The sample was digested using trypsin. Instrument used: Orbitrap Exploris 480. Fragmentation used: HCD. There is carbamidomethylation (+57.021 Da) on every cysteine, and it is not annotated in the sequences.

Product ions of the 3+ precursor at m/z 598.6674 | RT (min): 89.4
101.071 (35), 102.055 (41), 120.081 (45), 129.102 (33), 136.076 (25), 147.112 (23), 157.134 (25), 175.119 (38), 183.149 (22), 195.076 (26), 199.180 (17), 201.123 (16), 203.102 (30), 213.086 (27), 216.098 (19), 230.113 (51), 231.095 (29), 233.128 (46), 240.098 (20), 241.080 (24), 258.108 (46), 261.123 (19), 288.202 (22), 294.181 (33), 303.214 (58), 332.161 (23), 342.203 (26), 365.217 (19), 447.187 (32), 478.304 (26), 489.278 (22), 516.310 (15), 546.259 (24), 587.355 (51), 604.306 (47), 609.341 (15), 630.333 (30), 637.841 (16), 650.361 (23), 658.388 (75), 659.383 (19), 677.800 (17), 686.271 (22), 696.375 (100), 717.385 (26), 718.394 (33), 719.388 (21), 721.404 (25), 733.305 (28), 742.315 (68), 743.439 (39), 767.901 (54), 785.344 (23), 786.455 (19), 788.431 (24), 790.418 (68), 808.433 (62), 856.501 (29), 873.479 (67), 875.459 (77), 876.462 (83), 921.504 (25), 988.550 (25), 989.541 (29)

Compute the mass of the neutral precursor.
Take the m/z, subtract 1.00728, multiply what remains by 3, and you get 1792.980 Da.

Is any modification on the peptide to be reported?
Modifications to report: none.

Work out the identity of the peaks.
175.119 y1, 288.202 y2, 516.310 y4, 587.355 y5, 294.181 y5++, 658.388 y6, 786.455 y7, 873.479 y8, 630.333 y12++, 650.361 b6, 721.404 b7, 808.433 b8, 921.504 b9, 790.418 b8-H2O, 342.203 int. DIL, 101.071 Imm-Q

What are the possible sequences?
{"RPIAPDASLSQAADILR": "99%"}
Probably co-isolated: QEPYADVISAIDADKR, charge 3, m/z 597.64; its peaks: 258.108 b2, 303.214 y2, 489.278 y4, 604.306 y5, 717.385 y6, 788.431 y7, 875.459 y8